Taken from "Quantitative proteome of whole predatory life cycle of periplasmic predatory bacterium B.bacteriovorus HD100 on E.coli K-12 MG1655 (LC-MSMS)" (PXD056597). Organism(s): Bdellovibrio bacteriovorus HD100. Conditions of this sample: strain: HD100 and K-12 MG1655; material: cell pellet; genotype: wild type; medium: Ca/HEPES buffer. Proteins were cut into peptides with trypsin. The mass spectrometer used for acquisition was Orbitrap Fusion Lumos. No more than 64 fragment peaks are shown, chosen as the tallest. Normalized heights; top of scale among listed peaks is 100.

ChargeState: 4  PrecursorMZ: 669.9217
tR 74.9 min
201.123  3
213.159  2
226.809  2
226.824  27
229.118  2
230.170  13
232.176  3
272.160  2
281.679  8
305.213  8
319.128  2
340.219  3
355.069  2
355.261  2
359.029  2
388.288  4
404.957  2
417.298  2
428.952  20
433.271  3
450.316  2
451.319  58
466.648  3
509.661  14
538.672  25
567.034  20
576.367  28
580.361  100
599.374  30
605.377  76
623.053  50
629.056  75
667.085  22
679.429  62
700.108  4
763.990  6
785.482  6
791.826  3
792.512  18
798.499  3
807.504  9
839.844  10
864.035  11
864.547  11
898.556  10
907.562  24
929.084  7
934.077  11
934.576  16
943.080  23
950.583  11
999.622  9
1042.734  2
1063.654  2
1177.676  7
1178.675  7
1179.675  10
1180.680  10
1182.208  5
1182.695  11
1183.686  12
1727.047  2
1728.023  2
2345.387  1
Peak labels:
internal SL	201.123
internal LV	213.159
internal DI	229.118
internal LSA	272.160
y2-H2O++	281.679
cleaved tag	305.213
y3++	340.219
b3+++	428.952
y1+	451.319
b4+++	466.648
b5+++	509.661
b6+++	538.672
b7+++	576.367
y2+	580.361
b8+++	605.377
b9+++	629.056
y3+	679.429
b5++	763.990
y4+	792.512
b6-H2O++	798.499
b6++	807.504
b8-H2O++	898.556
b8++	907.562
b9-H2O++	934.077
b9-NH3++	934.576
b9++	943.080
y6+	950.583
b10++	999.622
Leading candidate: [TMTpro]-K[TMTpro]K[TMTpro]DIESLSALVEK[TMTpro] - 0.99
Mods: a TMTpro tag on the N-terminus, a TMTpro tag on K1, a TMTpro tag on K2 and a TMTpro tag on K13; Formula: C96[13C]28H214N20[15N]8O34; Precursor error: -0.1 ppm; Backbone bonds with an ion: 10 of 12; Order not fixed by the main ion series: K1-D3